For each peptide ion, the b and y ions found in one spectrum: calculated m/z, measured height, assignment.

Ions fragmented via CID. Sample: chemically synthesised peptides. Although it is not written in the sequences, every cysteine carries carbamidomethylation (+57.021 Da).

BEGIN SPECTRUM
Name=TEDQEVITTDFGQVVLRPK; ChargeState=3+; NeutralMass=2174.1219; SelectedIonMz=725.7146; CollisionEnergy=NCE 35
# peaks
231.098;4 [b2]
244.166;1 [y2]
346.124;2 [b3]
356.247;1 [y6²⁺]
400.267;1 [y3]
420.277;1 [y7²⁺]
474.183;2 [b4]
513.351;1 [y4]
522.322;2 [y9²⁺]
579.835;1 [y10²⁺]
603.226;3 [b5]
612.419;1 [y5]
630.359;2 [y11²⁺]
680.883;10 [y12²⁺]
702.294;3 [b6]
711.488;1 [y6]
737.425;6 [y13²⁺]
786.959;22 [y14²⁺]
815.378;1 [b7]
839.546;1 [y7]
851.480;20 [y15²⁺]
896.568;1 [y8]
915.510;17 [y16²⁺]
916.426;4 [b8]
973.023;100 [y17²⁺]
1015.015;1 [b18²⁺]
1017.474;1 [b9]
1037.544;1 [y18²⁺]
1043.636;1 [y9]
1132.500;1 [b10]
1259.711;1 [y11]
1360.758;1 [y12]
1464.649;1 [b13]
1701.953;1 [y15]
END SPECTRUM

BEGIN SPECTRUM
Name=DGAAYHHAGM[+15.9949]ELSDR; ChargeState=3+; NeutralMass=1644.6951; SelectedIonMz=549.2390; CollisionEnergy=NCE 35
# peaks
173.056;9 [b2]
175.119;5 [y1]
244.093;20 [b3]
245.635;1 [y4²⁺]
290.146;1 [y2]
315.130;8 [b4]
377.178;14 [y3]
383.674;3 [y6²⁺]
412.178;7 [b8²⁺]
412.184;7 [y7²⁺]
440.688;5 [b9²⁺]
447.703;6 [y8²⁺]
478.193;4 [b5]
490.262;10 [y4]
514.206;12 [b10²⁺]
516.232;12 [y9²⁺]
578.727;7 [b11²⁺]
584.762;41 [y10²⁺]
615.252;3 [b6]
619.305;10 [y5]
635.269;9 [b12²⁺]
666.294;73 [y11²⁺]
678.786;3 [b13²⁺]
701.812;100 [y12²⁺]
736.299;21 [b14²⁺]
737.331;22 [y13²⁺]
752.311;6 [b7]
765.841;1 [y14²⁺]
766.340;4 [y6]
823.348;10 [b8]
823.361;10 [y7]
880.370;1 [b9]
894.399;6 [y8]
1027.405;1 [b10]
1031.458;6 [y9]
1156.448;1 [b11]
1168.516;1 [y10]
END SPECTRUM

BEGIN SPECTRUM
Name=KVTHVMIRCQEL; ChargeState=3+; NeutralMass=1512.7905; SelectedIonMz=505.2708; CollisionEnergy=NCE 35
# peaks
165.113;1 [b3²⁺]
228.171;1 [b2]
233.642;1 [b4²⁺]
261.145;2 [y2]
283.176;5 [b5²⁺]
329.218;1 [b3]
348.697;8 [b6²⁺]
353.171;1 [y5²⁺]
389.203;1 [y3]
405.239;4 [b7²⁺]
409.713;3 [y6²⁺]
466.277;16 [b4]
475.233;5 [y7²⁺]
483.289;5 [b8²⁺]
524.768;4 [y8²⁺]
549.234;3 [y4]
563.305;4 [b9²⁺]
565.346;6 [b5]
593.297;3 [y9²⁺]
627.334;24 [b10²⁺]
643.821;4 [y10²⁺]
691.855;100 [b11²⁺]
693.355;34 [y11²⁺]
696.386;1 [b6]
705.335;7 [y5]
809.470;1 [b7]
818.419;13 [y6]
949.459;9 [y7]
965.571;1 [b8]
1048.528;1 [y8]
1125.602;1 [b9]
END SPECTRUM

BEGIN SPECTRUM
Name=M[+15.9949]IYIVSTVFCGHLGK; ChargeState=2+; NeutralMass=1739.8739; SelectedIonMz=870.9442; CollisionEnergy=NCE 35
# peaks
261.127;7 [b2]
317.218;4 [y3]
424.190;35 [b3]
454.277;3 [y4]
459.237;1 [y8²⁺]
511.299;13 [y5]
537.274;21 [b4]
553.277;1 [y10²⁺]
602.811;3 [y11²⁺]
636.343;24 [b5]
659.353;6 [y12²⁺]
671.329;20 [y6]
712.839;1 [b12²⁺]
723.375;9 [b6]
740.884;33 [y13²⁺]
769.381;2 [b13²⁺]
797.427;4 [y14²⁺]
797.891;4 [b14²⁺]
818.398;73 [y7]
824.422;9 [b7]
917.466;24 [y8]
923.491;8 [b8]
1018.514;25 [y9]
1070.559;7 [b9]
1105.546;100 [y10]
1204.614;77 [y11]
1230.590;4 [b10]
1287.611;1 [b11]
1317.698;31 [y12]
1424.670;8 [b12]
1480.762;22 [y13]
1537.754;21 [b13]
1593.846;2 [y14]
1594.776;4 [b14]
END SPECTRUM